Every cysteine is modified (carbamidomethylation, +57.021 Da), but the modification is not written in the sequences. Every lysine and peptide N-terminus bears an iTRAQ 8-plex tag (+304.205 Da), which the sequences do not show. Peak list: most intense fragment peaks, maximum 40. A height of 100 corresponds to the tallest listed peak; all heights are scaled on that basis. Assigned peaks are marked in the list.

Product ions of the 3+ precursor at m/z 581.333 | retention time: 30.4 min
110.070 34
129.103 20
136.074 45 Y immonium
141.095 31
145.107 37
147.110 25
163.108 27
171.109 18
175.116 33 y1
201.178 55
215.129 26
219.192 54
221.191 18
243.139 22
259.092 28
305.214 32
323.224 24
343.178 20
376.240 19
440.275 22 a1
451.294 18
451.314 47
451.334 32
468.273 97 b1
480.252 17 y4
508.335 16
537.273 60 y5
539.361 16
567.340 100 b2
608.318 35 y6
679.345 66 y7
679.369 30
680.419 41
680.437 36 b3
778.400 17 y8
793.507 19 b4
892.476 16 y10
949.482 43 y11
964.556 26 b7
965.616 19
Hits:
* YVILGGGVAAGYAAR (confidence 99%)
Elemental formula: C73[13C]7H128N21[15N]O21 | Theoretical neutral mass: 1740.9830 Da | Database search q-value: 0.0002 | Protein: monodehydroascorbate reductase (NADH) (Ahy_A02g005596, A0A445E7N6) | Position in protein: 7-21 | Neutral mass: 1740.977 Da

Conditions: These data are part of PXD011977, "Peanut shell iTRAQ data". Organism of origin: Arachis hypogaea. Conditions of this sample: run type: fraction series; material: shell; extract: high-pH reversed-phase peptide fraction; itraq channels: mixed treatment conditions. The protease used was trypsin. Run on TripleTOF 5600.